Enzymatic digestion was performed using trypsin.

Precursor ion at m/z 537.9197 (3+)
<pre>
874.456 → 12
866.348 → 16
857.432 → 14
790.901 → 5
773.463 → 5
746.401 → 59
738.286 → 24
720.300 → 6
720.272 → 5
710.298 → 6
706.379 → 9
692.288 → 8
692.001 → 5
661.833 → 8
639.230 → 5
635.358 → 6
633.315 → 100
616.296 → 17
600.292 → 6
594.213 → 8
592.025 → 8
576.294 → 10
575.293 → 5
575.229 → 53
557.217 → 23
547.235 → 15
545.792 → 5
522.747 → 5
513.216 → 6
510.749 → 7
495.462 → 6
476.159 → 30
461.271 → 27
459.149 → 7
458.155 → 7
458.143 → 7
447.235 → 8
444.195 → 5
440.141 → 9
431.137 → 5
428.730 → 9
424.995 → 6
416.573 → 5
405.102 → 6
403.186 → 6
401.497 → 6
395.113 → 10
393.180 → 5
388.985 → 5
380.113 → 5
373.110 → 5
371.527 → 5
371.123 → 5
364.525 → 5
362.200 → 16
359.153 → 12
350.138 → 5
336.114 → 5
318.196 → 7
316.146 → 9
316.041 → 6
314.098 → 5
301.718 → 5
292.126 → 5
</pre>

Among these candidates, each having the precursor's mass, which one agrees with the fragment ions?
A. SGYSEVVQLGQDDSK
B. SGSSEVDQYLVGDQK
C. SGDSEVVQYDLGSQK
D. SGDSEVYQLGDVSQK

D

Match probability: 99%
Fragment assignments:
292.126	internal YQ
316.146	internal SEV
359.153	internal GDVS
362.200	y3
428.730	y8-H2O++
458.143	b5-H2O
461.271	y4
476.159	b5
510.749	y9-NH3++
547.235	a6
557.217	b6-H2O
575.229	b6
576.294	y5
616.296	y6-NH3
633.315	y6
710.298	a7
720.272	b7-H2O
738.286	b7
746.401	y7
857.432	y8-NH3
866.348	b8
874.456	y8